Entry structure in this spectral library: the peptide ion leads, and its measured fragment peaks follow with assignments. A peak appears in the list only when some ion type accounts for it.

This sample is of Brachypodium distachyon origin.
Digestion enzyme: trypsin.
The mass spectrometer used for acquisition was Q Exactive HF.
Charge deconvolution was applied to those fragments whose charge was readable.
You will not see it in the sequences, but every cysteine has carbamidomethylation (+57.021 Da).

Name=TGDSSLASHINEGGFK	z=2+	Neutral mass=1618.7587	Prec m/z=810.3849
Peak	ProductMz	Height	label
1	110.072	171	Imm-H
2	120.081	87	Imm-F
3	129.102	299	y1-H2O
4	130.086	130	y1-NH3
5	147.113	214	y1
6	159.077	95	b2
7	274.102	161	b3
8	294.182	60	y2
9	361.135	77	b4
10	408.223	201	y4
11	430.156	71	b5-H2O
12	448.168	60	b5
13	530.257	85	y10^2+
14	537.270	70	y5
15	543.240	73	b6-H2O
16	632.292	57	b7
17	651.307	348	y6
18	673.844	91	y13^2+
19	764.393	247	y7
20	856.375	70	b9
21	901.454	237	y8
22	970.465	70	y9-H2O
23	988.486	450	y9
24	1059.520	561	y10
25	1172.608	87	y11
26	1619.762	1000	precursor
END
Confidence: secure

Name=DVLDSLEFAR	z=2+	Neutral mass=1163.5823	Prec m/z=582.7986
Peak	ProductMz	Height	label
1	120.081	97	Imm-F
2	175.119	128	y1
3	187.107	1000	a2
4	215.103	354	b2
5	298.140	47	LDS-H2O internal
6	316.150	36	LDS internal
7	376.200	26	y3-NH3
8	393.224	127	y3
9	522.266	147	y4
10	635.347	60	y5
11	722.384	371	y6
12	837.411	487	y7
13	950.494	380	y8
END
Confidence: secure

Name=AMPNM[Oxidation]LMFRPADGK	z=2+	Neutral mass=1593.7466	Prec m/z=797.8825
Peak	ProductMz	Height	label
1	120.081	124	Imm-F
2	129.103	496	y1-H2O
3	130.086	125	y1-NH3
4	147.113	210	y1
5	175.090	230	a2
6	204.134	395	y2
7	359.137	274	PNM[Oxidation] internal
8	472.224	83	PNM[Oxidation]L internal
9	487.251	296	y5
10	643.352	159	y6
11	790.417	303	y7
12	921.465	322	y8
13	1034.545	271	y9
14	1328.676	827	y12-CH4SO
15	1392.674	1000	y12
END
Confidence: secure